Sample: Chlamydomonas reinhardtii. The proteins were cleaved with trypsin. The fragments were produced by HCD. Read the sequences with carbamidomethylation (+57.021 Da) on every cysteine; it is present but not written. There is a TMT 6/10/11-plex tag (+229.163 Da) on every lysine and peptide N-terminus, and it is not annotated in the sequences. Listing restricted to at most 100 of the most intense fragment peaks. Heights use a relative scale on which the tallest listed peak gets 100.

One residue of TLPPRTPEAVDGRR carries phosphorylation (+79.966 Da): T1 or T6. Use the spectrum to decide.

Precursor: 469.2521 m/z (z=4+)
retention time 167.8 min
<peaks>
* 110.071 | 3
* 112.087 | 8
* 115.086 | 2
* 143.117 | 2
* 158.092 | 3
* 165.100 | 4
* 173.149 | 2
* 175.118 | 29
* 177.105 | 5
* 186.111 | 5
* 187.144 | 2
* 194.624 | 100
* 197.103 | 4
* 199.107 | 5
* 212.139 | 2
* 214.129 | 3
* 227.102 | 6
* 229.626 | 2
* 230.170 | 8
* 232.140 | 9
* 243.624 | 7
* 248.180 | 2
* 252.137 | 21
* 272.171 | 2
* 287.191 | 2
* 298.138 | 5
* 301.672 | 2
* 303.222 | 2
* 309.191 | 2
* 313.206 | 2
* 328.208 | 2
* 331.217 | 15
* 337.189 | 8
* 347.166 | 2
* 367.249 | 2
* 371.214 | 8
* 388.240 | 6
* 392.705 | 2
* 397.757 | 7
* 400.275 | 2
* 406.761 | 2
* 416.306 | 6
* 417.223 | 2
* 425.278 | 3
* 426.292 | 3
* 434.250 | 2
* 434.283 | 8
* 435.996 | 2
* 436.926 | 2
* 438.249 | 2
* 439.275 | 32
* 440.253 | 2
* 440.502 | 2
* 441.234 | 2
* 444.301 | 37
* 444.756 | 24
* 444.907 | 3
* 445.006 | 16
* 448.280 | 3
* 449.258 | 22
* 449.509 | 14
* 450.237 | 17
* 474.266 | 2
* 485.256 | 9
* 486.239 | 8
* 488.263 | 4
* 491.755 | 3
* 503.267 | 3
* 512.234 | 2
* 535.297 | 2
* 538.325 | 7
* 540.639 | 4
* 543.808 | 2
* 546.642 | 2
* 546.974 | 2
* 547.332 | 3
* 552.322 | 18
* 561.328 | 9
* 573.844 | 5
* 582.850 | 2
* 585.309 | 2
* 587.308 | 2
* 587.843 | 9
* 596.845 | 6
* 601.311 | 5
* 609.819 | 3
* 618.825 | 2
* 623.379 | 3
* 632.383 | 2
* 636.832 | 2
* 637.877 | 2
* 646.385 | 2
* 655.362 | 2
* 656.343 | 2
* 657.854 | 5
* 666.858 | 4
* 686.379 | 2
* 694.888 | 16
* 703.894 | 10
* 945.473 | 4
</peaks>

Checked against b5(2+) at 397.757 and b2 at 444.301: T6 fits, no fit for T1. The residue carrying it is T6: TLPPRT(ph)PEAVDGRR.

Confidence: firm, 98%
Identified fragments:
  175.118 y1 +R
  388.240 y3 +GR
  194.624 y3(2+)
  503.267 y4 +D
  252.137 y4(2+)
  301.672 y5(2+) +V
  337.189 y6(2+) +A
  450.237 y8(2+) +PE
  331.217 b1 +T
  444.301 b2 +L
  397.757 b5(2+) +PPR
  488.263 b6(2+) +T(ph)
  601.311 b8(2+) +PE
  636.832 b9(2+) +A
  158.092 y1-NH3
  313.206 y2-H2O
  371.214 y3-NH3
  186.111 y3-NH3(2+)
  485.256 y4-H2O
  486.239 y4-NH3
  243.624 y4-NH3(2+)
  585.309 y5-NH3
  655.362 y6-H2O
  656.343 y6-NH3
  392.705 y7-H2O(2+)
  441.234 y8-H2O(2+)
  491.755 y9-H3PO4(2+)
  666.858 y12-H3PO4(2+)
  426.292 b2-H2O
  439.275 b6-H3PO4(2+)
  552.322 b8-H3PO4(2+)
  587.843 b9-H3PO4(2+)
  694.888 b11-H3PO4(2+)
  303.222 a1
  416.306 a2
  444.756 prec-H3PO4(4+)
  199.107 internal PE-CO
  214.129 internal GR
  227.102 internal PE
  298.138 internal PEA
  512.234 internal PEAVD
  112.087 R-NH3 immonium
  230.170 intact tag
  445.006 prec-H3PO4(4+)+i